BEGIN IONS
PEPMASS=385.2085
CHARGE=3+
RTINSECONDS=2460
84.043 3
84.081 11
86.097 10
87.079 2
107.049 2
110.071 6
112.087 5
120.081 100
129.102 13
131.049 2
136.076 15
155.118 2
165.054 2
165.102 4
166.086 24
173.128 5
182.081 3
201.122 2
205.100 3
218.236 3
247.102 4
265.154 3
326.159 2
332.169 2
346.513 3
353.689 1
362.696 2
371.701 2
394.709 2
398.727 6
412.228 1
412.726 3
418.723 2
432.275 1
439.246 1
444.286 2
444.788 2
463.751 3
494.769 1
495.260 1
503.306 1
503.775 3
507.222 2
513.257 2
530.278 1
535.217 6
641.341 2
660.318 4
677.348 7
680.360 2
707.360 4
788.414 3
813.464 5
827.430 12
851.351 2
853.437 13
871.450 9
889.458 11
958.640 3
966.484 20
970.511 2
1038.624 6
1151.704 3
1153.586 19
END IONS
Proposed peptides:
1) FQRNNKTVF [99%]
Modified residues: none
Molecular formula: C52H80N16O14
Mass error: -0.3 ppm
Explained intensity: 46%
Bond coverage: 5 of 8
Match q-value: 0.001
Organism: Homo sapiens
Observed mass: 1152.604 Da
Order not fixed by the main ion series: Q2-N5
Matched peaks:
166.086 y1+ +F
265.154 y2+ +V
503.775 y8++
660.318 b5+
788.414 b6+ +K
394.709 b6++
889.458 b7+ +T
494.769 b8++ +V
495.260 y8-NH3++
871.450 b7-H2O+
970.511 b8-H2O+
173.128 internal TV-CO
201.122 internal TV
84.043 Q-NH3 immonium
84.081 K-NH3 immonium
112.087 R-NH3 immonium
120.081 F immonium

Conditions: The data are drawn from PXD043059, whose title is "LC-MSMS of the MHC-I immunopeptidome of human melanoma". Species sampled: Homo sapiens. Sample conditions: extract: MHC class I immunoprecipitated peptides. A protease was not used on the sample before the peptides were measured. Spectra from orbitrap.